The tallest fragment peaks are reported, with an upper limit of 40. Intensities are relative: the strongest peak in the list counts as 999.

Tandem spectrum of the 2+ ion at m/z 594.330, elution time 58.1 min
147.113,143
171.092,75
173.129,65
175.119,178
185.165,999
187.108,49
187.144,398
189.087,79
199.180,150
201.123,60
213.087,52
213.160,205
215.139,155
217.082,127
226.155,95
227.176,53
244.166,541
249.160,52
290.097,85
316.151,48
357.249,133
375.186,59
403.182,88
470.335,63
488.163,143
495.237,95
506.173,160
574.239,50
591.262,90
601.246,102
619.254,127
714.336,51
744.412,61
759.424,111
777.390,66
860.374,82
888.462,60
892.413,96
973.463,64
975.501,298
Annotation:
y1	147.113
y2	244.166
y3	357.249
y4	470.335
y7	759.424
y8	888.462
y9	975.501
b2	213.160
y2-H2O	226.155
a2	185.165
internal VS	187.108
internal SE-CO	189.087
internal IL-CO	199.180
internal SE	217.082
internal IL	227.176
internal SSD	290.097
internal VSE	316.151
internal VSES	403.182
Proposed sequence: LVSESSDILPK (prob. 99%)
Modifications: none; Share of listed intensity explained: 59%; Backbone bonds with an ion: 7 of 10; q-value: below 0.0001; From protein: Keratin, type II cytoskeletal 8 (KRT8, F6WKL7); Location: 482-492; Taxon: Equus caballus; Precursor neutral mass: 1186.645 Da; Residues the ladder does not order: L1-V2, S5-D7

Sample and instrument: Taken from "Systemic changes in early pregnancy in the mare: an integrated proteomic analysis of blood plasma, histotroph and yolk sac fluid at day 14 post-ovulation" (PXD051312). This sample is of Equus caballus origin. Digestion: trypsin. Which fragmentation method? HCD.